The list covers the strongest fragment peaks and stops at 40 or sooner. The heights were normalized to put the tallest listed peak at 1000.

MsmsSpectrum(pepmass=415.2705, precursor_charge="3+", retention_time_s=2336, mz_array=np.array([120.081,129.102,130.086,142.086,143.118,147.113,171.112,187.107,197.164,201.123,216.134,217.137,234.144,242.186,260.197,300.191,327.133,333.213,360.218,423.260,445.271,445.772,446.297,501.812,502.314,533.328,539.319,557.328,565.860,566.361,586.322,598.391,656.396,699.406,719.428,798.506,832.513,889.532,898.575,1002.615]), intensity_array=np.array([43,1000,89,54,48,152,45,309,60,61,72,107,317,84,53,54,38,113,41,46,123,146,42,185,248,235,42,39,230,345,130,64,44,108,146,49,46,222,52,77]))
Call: IKLGLK[Carboxymethyl]SLVSK
Estimated probability: 60%
Could also be: IKLGIK[Carboxymethyl]SLVSK, probability 15%
The I/L forms fit the peaks equally well.
Precursor neutral mass: 1242.790 Da
What each peak is under the best match: 129.102 -> y1-H2O, 234.144 -> y2, 187.107 -> internal VS, 533.328 -> y5, 565.860 -> y10²⁺, 889.532 -> y8, 501.812 -> y9²⁺, 147.113 -> y1, 719.428 -> y6, 445.271 -> y8²⁺, 333.213 -> y3, 130.086 -> y1-NH3, 242.186 -> b2, 1002.615 -> y9, 216.134 -> y2-H2O, 201.123 -> internal SL, 300.191 -> internal LK[Carboxymethyl], 798.506 -> b7, 143.118 -> internal LG-CO, 832.513 -> y7, 171.112 -> internal LG, 446.297 -> y4, 360.218 -> y6²⁺

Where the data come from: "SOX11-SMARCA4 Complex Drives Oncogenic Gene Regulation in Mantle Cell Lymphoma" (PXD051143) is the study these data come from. The sample comes from Homo sapiens. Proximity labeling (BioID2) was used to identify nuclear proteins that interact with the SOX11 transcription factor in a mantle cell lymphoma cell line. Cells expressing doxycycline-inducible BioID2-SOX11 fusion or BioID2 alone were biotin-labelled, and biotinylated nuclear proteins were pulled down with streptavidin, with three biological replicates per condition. Sample details: strain: JVM2; material: nuclear protein extract; genotype: BioID2-SOX11 fusion; treatment: doxycycline 0.1 ug/mL and biotin 50 uM; time: 24 h; extract: streptavidin pull-down of biotinylated proteins. Protein cleavage by trypsin. The spectra come from Orbitrap Fusion Lumos, and fragmentation was by HCD.